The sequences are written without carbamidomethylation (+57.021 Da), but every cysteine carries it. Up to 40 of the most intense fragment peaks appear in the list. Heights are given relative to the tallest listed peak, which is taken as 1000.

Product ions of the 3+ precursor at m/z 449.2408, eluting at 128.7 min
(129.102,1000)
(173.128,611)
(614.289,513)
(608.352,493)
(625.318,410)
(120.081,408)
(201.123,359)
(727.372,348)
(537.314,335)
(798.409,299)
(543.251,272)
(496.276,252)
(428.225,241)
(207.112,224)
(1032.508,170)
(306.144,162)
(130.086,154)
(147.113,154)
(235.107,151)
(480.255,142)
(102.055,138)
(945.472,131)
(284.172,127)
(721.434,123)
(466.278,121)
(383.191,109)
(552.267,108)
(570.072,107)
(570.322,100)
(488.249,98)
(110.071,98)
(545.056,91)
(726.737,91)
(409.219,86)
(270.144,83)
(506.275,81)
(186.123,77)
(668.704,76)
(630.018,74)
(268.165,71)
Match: LSLSFALADGSHK (prob. 99%)
Elemental formula: C60H96N16O19; Theoretical neutral mass: 1344.7038 Da; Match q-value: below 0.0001; Observed mass: 1344.701 Da; Residues whose order the peaks leave open: L1-S2, G10-S11
Fragment assignments:
m/z 147.113: y1
m/z 284.172: y2
m/z 428.225: y4
m/z 543.251: y5
m/z 614.289: y6
m/z 727.372: y7
m/z 798.409: y8
m/z 945.472: y9
m/z 1032.508: y10
m/z 201.123: b2
m/z 129.102: y1-H2O
m/z 130.086: y1-NH3
m/z 173.128: a2
m/z 207.112: int(SF-CO)
m/z 235.107: int(SF)
m/z 306.144: int(SFA)
m/z 110.071: immonium H
m/z 120.081: immonium F

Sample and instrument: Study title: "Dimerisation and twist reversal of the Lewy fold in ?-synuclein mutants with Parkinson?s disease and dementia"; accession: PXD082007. Taxonomy: Homo sapiens. The sample: material: brain; extract: sarkosyl-insoluble fraction; clinical group: Parkinson's disease; method: label-free LC-MS/MS, Q Exactive Plus. The sample was digested using trypsin. For these spectra the fragmentation method was HCD.